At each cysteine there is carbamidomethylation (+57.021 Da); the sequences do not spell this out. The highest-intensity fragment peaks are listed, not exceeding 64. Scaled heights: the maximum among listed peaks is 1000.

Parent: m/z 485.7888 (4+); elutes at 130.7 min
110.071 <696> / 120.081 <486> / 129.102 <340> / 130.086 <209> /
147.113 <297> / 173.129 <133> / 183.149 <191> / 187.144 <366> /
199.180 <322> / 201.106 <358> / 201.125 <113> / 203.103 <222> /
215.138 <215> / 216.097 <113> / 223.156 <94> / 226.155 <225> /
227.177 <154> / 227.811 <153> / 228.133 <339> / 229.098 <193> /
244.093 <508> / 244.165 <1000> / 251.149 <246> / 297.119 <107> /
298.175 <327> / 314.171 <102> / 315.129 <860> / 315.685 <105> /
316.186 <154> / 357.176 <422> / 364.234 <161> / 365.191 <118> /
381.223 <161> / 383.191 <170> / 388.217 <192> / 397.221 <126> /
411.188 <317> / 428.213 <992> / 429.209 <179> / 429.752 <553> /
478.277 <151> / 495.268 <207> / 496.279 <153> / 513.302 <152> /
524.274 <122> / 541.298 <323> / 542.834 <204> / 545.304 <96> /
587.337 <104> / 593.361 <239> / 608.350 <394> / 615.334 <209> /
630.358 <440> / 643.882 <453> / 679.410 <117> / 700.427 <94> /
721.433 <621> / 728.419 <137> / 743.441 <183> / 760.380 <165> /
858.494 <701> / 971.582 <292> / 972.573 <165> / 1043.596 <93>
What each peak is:
| m/z | ion |
|---|---|
| 110.071 | imm. H |
| 129.102 | y1-H2O |
| 130.086 | y1-NH3 |
| 147.113 | y1 |
| 187.144 | int. IT-CO |
| 199.180 | int. LI-CO |
| 203.103 | int. TT |
| 215.138 | int. IT |
| 216.097 | int. NE-CO |
| 223.156 | int. LH-CO |
| 226.155 | y2-H2O |
| 227.177 | int. LI |
| 228.133 | b2 |
| 244.093 | int. NE |
| 244.165 | y2 |
| 251.149 | int. LH |
| 297.119 | int. NEA-H2O |
| 298.175 | int. ITT-H2O |
| 314.171 | int. EAL |
| 315.129 | int. NEA |
| 316.186 | int. ITT |
| 357.176 | b3 |
| 364.234 | int. ILH |
| 365.191 | int. LNH |
| 381.223 | y3 |
| 411.188 | b4-NH3 |
| 428.213 | b4 |
| 429.752 | y7²⁺ |
| 478.277 | int. HLLN |
| 495.268 | y4 |
| 513.302 | a5 |
| 524.274 | b5-NH3 |
| 541.298 | b5 |
| 542.834 | y9²⁺ |
| 593.361 | y10²⁺ |
| 608.350 | y5 |
| 643.882 | y11²⁺ |
| 700.427 | y12²⁺ |
| 721.433 | y6 |
| 858.494 | y7 |
| 971.582 | y8 |
Candidates:
1. INEALITTILHLLNHPK (prob. 99%)
Modified residues: none
Formula: C89H150N24O24
Calculated mass: 1939.1255 Da
Error: +0.3 ppm
Source protein: Rapamycin-insensitive companion of mTOR (Rictor, Q6QI06)
Organism: Mus musculus
Order taken from the database: I1-N2

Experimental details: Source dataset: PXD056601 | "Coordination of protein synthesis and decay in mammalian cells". Sampled organism(s): Mus musculus. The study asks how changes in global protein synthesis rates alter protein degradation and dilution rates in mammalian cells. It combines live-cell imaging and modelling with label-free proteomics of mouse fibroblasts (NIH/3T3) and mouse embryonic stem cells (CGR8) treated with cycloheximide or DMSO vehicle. The proteins had been digested by trypsin. Instrument = Orbitrap Exploris 480; fragmentation = HCD.